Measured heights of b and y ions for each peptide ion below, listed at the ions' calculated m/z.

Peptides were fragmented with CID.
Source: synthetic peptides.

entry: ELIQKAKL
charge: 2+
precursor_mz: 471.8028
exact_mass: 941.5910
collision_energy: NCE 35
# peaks
  243.13:59.0 (b2)
  260.20:30.0 (y2)
  294.20:7.0 (y5^2)
  331.23:24.0 (y3)
  342.21:2.0 (b6^2)
  350.74:58.0 (y6^2)
  356.22:11.0 (b3)
  406.26:100.0 (b7^2)
  407.28:46.0 (y7^2)
  459.33:49.0 (y4)
  484.28:4.0 (b4)
  587.39:83.0 (y5)
  612.37:6.0 (b5)
  683.41:25.0 (b6)
  700.47:96.0 (y6)
  811.50:18.0 (b7)
  813.56:2.0 (y7)
$$$$

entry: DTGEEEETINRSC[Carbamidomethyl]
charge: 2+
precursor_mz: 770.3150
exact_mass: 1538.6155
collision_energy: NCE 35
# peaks
  266.08:21.0 (y2)
  274.10:1.0 (b3)
  403.15:5.0 (b4)
  422.18:22.0 (y3)
  440.20:2.0 (y7^2)
  504.72:4.0 (y8^2)
  532.19:6.0 (b5)
  536.22:82.0 (y4)
  569.25:5.0 (y9^2)
  633.77:8.0 (y10^2)
  637.78:15.0 (b11^2)
  649.31:55.0 (y5)
  661.23:26.0 (b6)
  662.28:29.0 (y11^2)
  681.29:59.0 (b12^2)
  712.80:100.0 (y12^2)
  750.36:55.0 (y6)
  790.27:24.0 (b7)
  879.40:40.0 (y7)
  891.32:27.0 (b8)
  1004.41:33.0 (b9)
  1008.44:28.0 (y8)
  1118.45:12.0 (b10)
  1137.48:21.0 (y9)
  1274.55:60.0 (b11)
  1323.55:3.0 (y11)
  1361.58:31.0 (b12)
$$$$

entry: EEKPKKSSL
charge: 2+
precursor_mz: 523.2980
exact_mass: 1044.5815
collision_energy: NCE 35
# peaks
  219.13:8.0 (y2)
  242.62:3.0 (b4^2)
  259.09:7.0 (b2)
  306.17:6.0 (y3)
  306.67:1.0 (b5^2)
  370.72:4.0 (b6^2)
  387.19:5.0 (b3)
  394.26:94.0 (y7^2)
  414.23:7.0 (b7^2)
  434.26:12.0 (y4)
  457.75:100.0 (b8^2)
  458.78:87.0 (y8^2)
  484.24:4.0 (b4)
  562.36:4.0 (y5)
  612.34:3.0 (b5)
  659.41:92.0 (y6)
  740.43:7.0 (b6)
  787.50:18.0 (y7)
  827.46:2.0 (b7)
  914.49:2.0 (b8)
$$$$

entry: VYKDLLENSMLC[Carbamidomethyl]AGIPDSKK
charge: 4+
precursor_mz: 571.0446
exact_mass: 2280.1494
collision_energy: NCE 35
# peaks
  263.14:6.0 (b2)
  275.21:1.0 (y2)
  287.66:16.0 (y5^2)
  325.84:2.0 (y9^3)
  344.21:4.0 (y6^2)
  362.24:4.0 (y3)
  363.53:2.0 (y10^3)
  366.72:7.0 (b6^2)
  372.72:2.0 (y7^2)
  407.21:2.0 (y11^3)
  408.23:4.0 (y8^2)
  431.24:11.0 (b7^2)
  436.22:3.0 (y12^3)
  474.24:10.0 (y13^3)
  477.27:4.0 (y4)
  488.25:15.0 (y9^2)
  506.26:4.0 (b4)
  517.25:9.0 (y14^3)
  531.78:5.0 (b9^2)
  544.79:49.0 (y10^2)
  554.94:8.0 (y15^3)
  574.32:6.0 (y5)
  592.64:1.0 (y16^3)
  597.30:3.0 (b10^2)
  610.31:19.0 (y11^2)
  619.34:8.0 (b5)
  630.98:2.0 (y17^3)
  653.83:17.0 (y12^2)
  673.68:100.0 (y18^3)
  687.40:4.0 (y6)
  710.85:77.0 (y13^2)
  712.36:29.0 (b19^3)
  728.03:73.0 (y19^3)
  732.43:16.0 (b6)
  733.85:9.0 (b12^2)
  744.43:5.0 (y7)
  769.37:3.0 (b13^2)
  775.37:48.0 (y14^2)
  797.88:13.0 (b14^2)
  815.46:3.0 (y8)
  831.91:3.0 (y15^2)
  854.43:2.0 (b15^2)
  861.47:8.0 (b7)
  945.97:2.0 (y17^2)
  975.49:2.0 (y9)
$$$$

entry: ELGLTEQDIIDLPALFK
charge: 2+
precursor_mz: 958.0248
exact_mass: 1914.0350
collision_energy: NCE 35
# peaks
  294.18:8.0 (y2)
  300.16:4.0 (b3)
  407.27:6.0 (y3)
  413.24:4.0 (b4)
  478.30:10.0 (y4)
  514.29:5.0 (b5)
  515.32:2.0 (y9^2)
  575.36:100.0 (y5)
  636.86:1.0 (y11^2)
  643.33:7.0 (b6)
  688.44:44.0 (y6)
  701.38:1.0 (y12^2)
  751.91:4.0 (y13^2)
  771.39:13.0 (b7)
  803.47:66.0 (y7)
  808.45:6.0 (y14^2)
  836.96:8.0 (y15^2)
  886.42:13.0 (b8)
  893.50:15.0 (y16^2)
  916.55:64.0 (y8)
  999.50:16.0 (b9)
  1029.63:20.0 (y9)
  1112.58:23.0 (b10)
  1144.66:38.0 (y10)
  1227.61:20.0 (b11)
  1272.72:29.0 (y11)
  1340.69:35.0 (b12)
  1401.76:21.0 (y12)
  1502.81:23.0 (y13)
  1508.78:7.0 (b14)
  1621.87:12.0 (b15)
  1672.92:2.0 (y15)
  1768.94:2.0 (b16)
$$$$

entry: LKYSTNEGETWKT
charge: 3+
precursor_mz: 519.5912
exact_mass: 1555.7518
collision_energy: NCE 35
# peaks
  217.62:2.0 (y3^2)
  242.19:13.0 (b2)
  248.16:7.0 (y2)
  268.15:4.0 (y4^2)
  332.67:2.0 (y5^2)
  354.19:5.0 (b6^2)
  361.18:4.0 (y6^2)
  405.25:8.0 (b3)
  418.71:15.0 (b7^2)
  425.70:2.0 (y7^2)
  434.24:13.0 (y3)
  447.22:9.0 (b8^2)
  482.72:7.0 (y8^2)
  492.28:6.0 (b4)
  511.74:14.0 (b9^2)
  533.25:3.0 (y9^2)
  535.29:30.0 (y4)
  562.27:5.0 (b10^2)
  576.76:3.0 (y10^2)
  593.33:6.0 (b5)
  655.31:11.0 (b11^2)
  658.29:33.0 (y11^2)
  664.33:12.0 (y5)
  707.37:7.0 (b6)
  719.35:100.0 (b12^2)
  721.35:29.0 (y6)
  722.34:18.0 (y12^2)
  836.41:7.0 (b7)
  850.39:6.0 (y7)
  893.44:2.0 (b8)
  1022.48:3.0 (b9)
  1123.53:2.0 (b10)
  1309.61:4.0 (b11)
$$$$

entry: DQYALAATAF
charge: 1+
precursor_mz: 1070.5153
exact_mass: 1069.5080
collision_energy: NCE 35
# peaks
  591.28:3.8 (b5)
  662.31:11.5 (b6)
  733.35:28.9 (b7)
  834.40:44.2 (b8)
  905.44:100.0 (b9)
$$$$

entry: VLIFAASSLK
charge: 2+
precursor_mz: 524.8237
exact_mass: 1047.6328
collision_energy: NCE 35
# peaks
  213.16:36.0 (b2)
  253.15:2.0 (y5^2)
  260.20:2.0 (y2)
  288.67:2.0 (y6^2)
  326.24:18.0 (b3)
  347.23:9.0 (y3)
  418.75:18.0 (y8^2)
  434.26:16.0 (y4)
  473.31:10.0 (b4)
  475.29:4.0 (y9^2)
  505.30:18.0 (y5)
  544.35:9.0 (b5)
  576.34:19.0 (y6)
  615.39:10.0 (b6)
  702.42:6.0 (b7)
  723.40:60.0 (y7)
  789.45:4.0 (b8)
  836.49:100.0 (y8)
  902.53:4.0 (b9)
  949.57:3.0 (y9)
$$$$

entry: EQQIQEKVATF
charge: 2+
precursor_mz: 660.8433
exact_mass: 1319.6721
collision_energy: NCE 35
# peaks
  258.11:6.5 (b2)
  267.13:45.7 (y2)
  338.17:8.7 (y3)
  386.17:8.7 (b3)
  437.24:6.5 (y4)
  442.73:4.3 (b7^2)
  468.26:4.3 (y8^2)
  492.26:2.2 (b8^2)
  499.25:15.2 (b4)
  527.78:10.9 (b9^2)
  532.29:28.3 (y9^2)
  565.33:21.7 (y5)
  578.30:100.0 (b10^2)
  596.32:15.2 (y10^2)
  627.31:13.0 (b5)
  694.38:23.9 (y6)
  756.35:17.4 (b6)
  822.44:30.4 (y7)
  884.45:4.3 (b7)
  935.52:8.7 (y8)
  983.52:13.0 (b8)
  1054.55:45.7 (b9)
  1063.58:4.3 (y9)
  1155.60:6.5 (b10)
  1191.64:2.2 (y10)
$$$$

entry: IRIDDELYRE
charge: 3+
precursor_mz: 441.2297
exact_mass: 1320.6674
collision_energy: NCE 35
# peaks
  148.06:4.0 (y1)
  234.12:6.0 (y3^2)
  270.19:2.0 (b2)
  290.66:22.0 (y4^2)
  304.16:8.0 (y2)
  307.17:5.0 (b5^2)
  355.18:3.0 (y5^2)
  371.69:31.0 (b6^2)
  383.28:3.0 (b3)
  412.69:3.0 (y6^2)
  428.23:60.0 (b7^2)
  467.22:100.0 (y3)
  498.30:4.0 (b4)
  509.76:4.0 (b8^2)
  526.75:2.0 (y8^2)
  580.31:35.0 (y4)
  587.81:10.0 (b9^2)
  604.80:2.0 (y9^2)
  613.33:6.0 (b5)
  742.37:39.0 (b6)
  855.46:3.0 (b7)
$$$$

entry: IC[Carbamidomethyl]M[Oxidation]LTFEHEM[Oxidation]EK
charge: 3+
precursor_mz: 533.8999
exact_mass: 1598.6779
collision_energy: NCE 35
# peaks
  274.12:12.0 (b2)
  345.15:5.0 (y5^2)
  421.16:3.0 (b3)
  423.19:2.0 (y3)
  483.21:6.0 (y7^2)
  524.73:10.0 (b8^2)
  552.23:3.0 (y4)
  589.25:1.0 (b9^2)
  590.27:16.0 (y9^2)
  635.29:2.0 (b5)
  663.79:90.0 (y10^2)
  689.29:7.0 (y5)
  727.29:2.0 (b11^2)
  743.80:100.0 (y11^2)
  818.33:3.0 (y6)
  965.40:3.0 (y7)
  1066.45:2.0 (y8)
$$$$

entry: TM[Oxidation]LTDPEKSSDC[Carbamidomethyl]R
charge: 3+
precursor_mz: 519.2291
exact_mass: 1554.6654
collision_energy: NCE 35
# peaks
  249.09:8.0 (b2)
  335.15:30.0 (y2)
  362.17:6.0 (b3)
  376.67:2.0 (y6^2)
  441.19:1.0 (y7^2)
  450.18:2.0 (y3)
  463.22:2.0 (b4)
  489.72:100.0 (y8^2)
  510.24:14.0 (b9^2)
  537.21:2.0 (y4)
  547.23:3.0 (y9^2)
  578.25:27.0 (b5)
  597.76:22.0 (y10^2)
  611.27:27.0 (b11^2)
  624.24:6.0 (y5)
  654.30:98.0 (y11^2)
  727.82:8.0 (y12^2)
  752.34:2.0 (y6)
  804.34:3.0 (b7)
$$$$